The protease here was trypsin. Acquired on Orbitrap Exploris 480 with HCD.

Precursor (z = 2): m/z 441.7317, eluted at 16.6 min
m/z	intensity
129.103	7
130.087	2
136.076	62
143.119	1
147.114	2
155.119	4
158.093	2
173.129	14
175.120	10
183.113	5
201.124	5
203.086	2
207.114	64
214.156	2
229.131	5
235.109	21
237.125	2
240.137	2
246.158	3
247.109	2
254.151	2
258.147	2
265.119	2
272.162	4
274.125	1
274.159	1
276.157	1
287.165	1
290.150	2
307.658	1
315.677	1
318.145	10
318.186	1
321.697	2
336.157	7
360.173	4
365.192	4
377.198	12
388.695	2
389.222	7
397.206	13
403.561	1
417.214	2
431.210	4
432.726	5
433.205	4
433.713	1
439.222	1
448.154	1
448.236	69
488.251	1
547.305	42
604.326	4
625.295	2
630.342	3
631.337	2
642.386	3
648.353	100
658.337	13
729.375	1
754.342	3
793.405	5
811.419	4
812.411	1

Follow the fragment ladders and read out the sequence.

From precursor m/z 441.7317 and charge 2+, the neutral mass comes to 881.449 Da.

y ladder (C-terminus first), start = water + proton (19.018):
y1 175.120: +156.102 = R
y2 246.158: +71.038 = A
y3 377.198: +131.040 = M
y4 448.236: +71.038 = A
y5 547.305: +99.069 = V
y6 648.353: +101.048 = T
y7 811.419: +163.066 = Y
The whole peptide (MH+) lies 71.04 above the last y ion, matching A

b series (read from the N-terminus; start 1.007, a proton):
b2 235.109: +234.102 = tentatively A + Y, or F + S, or H + P, order unknown
b3 336.157: +101.048 = T

The peptide comes out as AYTVAMAR, calculated mass 881.443 Da.

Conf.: confident
Assignments:
136.076,Imm-Y
158.093,y1-NH3
173.129,int TV-CO
175.120,y1
183.113,int TV-H2O
201.124,int TV
203.086,int AM
207.114,a2
229.131,y2-NH3
235.109,b2
237.125,int YT-CO
246.158,y2
247.109,int YT-H2O
254.151,int TVA-H2O
265.119,int YT
272.162,int TVA
274.125,int AMA
274.159,y5++
315.677,y6-H2O++
318.145,b3-H2O
336.157,b3
360.173,y3-NH3
377.198,y3
397.206,y7-H2O++
417.214,b4-H2O
431.210,y4-NH3
432.726,prec-H2O++
448.236,y4
488.251,b5-H2O
547.305,y5
630.342,y6-H2O
648.353,y6
793.405,y7-H2O
811.419,y7